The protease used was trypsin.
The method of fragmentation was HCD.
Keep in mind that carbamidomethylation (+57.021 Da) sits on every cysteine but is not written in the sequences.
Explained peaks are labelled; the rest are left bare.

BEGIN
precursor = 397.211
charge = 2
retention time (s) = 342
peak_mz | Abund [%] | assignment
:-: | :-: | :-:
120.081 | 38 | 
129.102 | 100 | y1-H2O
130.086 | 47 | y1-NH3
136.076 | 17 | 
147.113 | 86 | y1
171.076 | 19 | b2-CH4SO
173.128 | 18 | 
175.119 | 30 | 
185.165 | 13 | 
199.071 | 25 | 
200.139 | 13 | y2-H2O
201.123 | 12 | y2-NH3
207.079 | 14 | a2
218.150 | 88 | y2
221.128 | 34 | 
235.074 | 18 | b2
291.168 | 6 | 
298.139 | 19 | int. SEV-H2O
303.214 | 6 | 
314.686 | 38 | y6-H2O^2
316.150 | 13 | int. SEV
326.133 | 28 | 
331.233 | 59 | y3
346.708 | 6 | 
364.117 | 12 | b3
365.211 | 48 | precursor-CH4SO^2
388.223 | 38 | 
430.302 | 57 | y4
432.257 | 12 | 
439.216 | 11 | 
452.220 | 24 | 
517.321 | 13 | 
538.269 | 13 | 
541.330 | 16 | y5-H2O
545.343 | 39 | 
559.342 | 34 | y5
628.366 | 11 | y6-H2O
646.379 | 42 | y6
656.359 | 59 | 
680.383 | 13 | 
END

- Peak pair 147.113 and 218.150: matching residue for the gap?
  gap=71.037; residue=alanine (A); residue mass=71.037

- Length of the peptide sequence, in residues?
  A total of 7 residues.

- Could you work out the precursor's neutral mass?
  The expression (m/z − 1.00728) × 2 evaluates to 792.407 Da.

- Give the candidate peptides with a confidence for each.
  M[Oxidation]SEVIAK
Certainty: very high, 99%

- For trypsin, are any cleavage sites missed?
  It has none.

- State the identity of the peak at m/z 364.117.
  The ion observed at m/z 364.117 is b3. It represents the first 3 residues (MSE), charge 1+.

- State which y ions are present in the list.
  y1, y2, y3, y4, y5 and y6.

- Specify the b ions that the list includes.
  b2 and b3.